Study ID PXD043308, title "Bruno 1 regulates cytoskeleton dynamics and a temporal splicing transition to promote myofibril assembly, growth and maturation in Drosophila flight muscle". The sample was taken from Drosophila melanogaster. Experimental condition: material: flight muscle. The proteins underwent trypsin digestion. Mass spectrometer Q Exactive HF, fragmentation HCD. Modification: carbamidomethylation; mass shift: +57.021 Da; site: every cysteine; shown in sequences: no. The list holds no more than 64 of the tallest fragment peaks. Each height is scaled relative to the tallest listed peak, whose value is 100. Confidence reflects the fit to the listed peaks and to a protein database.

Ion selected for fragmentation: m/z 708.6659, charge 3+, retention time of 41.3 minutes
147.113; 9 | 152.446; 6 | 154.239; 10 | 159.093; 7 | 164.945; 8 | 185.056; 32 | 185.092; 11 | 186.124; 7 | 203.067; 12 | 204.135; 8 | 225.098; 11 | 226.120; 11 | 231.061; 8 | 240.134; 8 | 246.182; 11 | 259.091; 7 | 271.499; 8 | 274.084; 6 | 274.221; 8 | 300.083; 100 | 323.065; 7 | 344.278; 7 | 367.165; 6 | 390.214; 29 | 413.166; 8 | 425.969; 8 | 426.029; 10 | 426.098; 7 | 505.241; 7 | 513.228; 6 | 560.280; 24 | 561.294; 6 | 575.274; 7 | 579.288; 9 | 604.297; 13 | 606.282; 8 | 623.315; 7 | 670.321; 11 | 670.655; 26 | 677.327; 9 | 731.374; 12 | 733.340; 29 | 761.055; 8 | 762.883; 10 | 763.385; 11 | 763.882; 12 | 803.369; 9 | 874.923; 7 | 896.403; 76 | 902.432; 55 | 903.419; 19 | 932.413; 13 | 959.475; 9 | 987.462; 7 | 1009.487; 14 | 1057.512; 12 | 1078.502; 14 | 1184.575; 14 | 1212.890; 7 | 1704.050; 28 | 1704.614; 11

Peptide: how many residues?
The peptide is 19 residues long.

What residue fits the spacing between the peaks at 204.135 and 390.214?
It works out to 186.079, which fits tryptophan (W) (residue mass 186.079).

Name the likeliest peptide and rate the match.
DPYSHPDKPGQPQATDWGK, 0.99

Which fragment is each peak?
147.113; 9 y1 | 152.446; 6 ? | 154.239; 10 ? | 159.093; 7 imm(W) | 164.945; 8 ? | 185.056; 32 ? | 185.092; 11 a2 | 186.124; 7 y2-H2O | 203.067; 12 ? | 204.135; 8 y2 | 225.098; 11 ? | 226.120; 11 ? | 231.061; 8 ? | 240.134; 8 ? | 246.182; 11 ? | 259.091; 7 ? | 271.499; 8 ? | 274.084; 6 ? | 274.221; 8 ? | 300.083; 100 ? | 323.065; 7 ? | 344.278; 7 ? | 367.165; 6 ? | 390.214; 29 y3 | 413.166; 8 ? | 425.969; 8 ? | 426.029; 10 ? | 426.098; 7 ? | 505.241; 7 y4 | 513.228; 6 ? | 560.280; 24 ? | 561.294; 6 ? | 575.274; 7 ? | 579.288; 9 ? | 604.297; 13 ? | 606.282; 8 ? | 623.315; 7 ? | 670.321; 11 y18 3+ | 670.655; 26 y18 3+ isotope | 677.327; 9 y6 | 731.374; 12 ? | 733.340; 29 ? | 761.055; 8 ? | 762.883; 10 y14 2+ | 763.385; 11 y14 2+ isotope | 763.882; 12 y14 2+ 2nd isotope | 803.369; 9 ? | 874.923; 7 y16 2+ | 896.403; 76 ? | 902.432; 55 y8 | 903.419; 19 ? | 932.413; 13 ? | 959.475; 9 ? | 987.462; 7 ? | 1009.487; 14 ? | 1057.512; 12 ? | 1078.502; 14 ? | 1184.575; 14 y11 | 1212.890; 7 ? | 1704.050; 28 ? | 1704.614; 11 ?